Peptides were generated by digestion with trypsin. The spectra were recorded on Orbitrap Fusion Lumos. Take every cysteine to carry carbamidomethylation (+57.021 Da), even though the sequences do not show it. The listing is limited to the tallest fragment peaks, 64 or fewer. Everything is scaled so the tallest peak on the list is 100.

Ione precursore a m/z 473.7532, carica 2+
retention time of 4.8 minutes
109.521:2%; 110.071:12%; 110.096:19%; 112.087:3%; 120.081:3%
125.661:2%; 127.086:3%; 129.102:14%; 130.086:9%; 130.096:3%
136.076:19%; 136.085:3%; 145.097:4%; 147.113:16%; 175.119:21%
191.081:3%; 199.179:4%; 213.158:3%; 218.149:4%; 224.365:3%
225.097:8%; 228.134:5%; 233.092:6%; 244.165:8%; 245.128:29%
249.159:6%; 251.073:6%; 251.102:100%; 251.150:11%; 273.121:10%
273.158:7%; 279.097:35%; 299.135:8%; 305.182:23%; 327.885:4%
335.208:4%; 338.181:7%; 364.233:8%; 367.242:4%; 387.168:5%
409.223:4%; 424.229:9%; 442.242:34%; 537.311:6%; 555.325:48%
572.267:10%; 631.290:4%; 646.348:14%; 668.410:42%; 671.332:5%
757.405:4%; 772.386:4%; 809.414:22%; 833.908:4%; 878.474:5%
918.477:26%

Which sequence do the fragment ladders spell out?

The precursor ion at m/z 473.7532 carries charge 2+, so its neutral mass is 945.492 Da.

Starting from water plus a proton (19.018), the y series reads from the C-terminus:
y1 147.113: +128.095 = K
y2 218.149: +71.036 = A
y3 305.182: +87.033 = S
y4 442.242: +137.060 = H
y5 555.325: +113.083 = L/I
y6 668.410: +113.085 = L/I
Taking the last y ion from MH+ leaves 278.09 = tentatively D + Y, or F + M, or M + M(+15.99), order unknown

From these steps alone: {278.09}LLHSAK. I and L are not distinguished.

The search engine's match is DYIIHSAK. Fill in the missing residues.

278.09 Da is DY, whose residues add up to 278.090.
The whole peptide comes to 945.492 Da, against 945.492 measured.

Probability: 99%
What each peak is:
imm. H 110.071
y1-H2O 129.102
y1-NH3 130.086
imm. Y 136.076
y1 147.113
y2 218.149
HS internal 225.097
a2 251.102
IH internal 251.150
b2 279.097
y3 305.182
IHS internal 338.181
IIH internal 364.233
IHSA internal 409.223
y4-H2O 424.229
y4 442.242
y5-H2O 537.311
y5 555.325
y6 668.410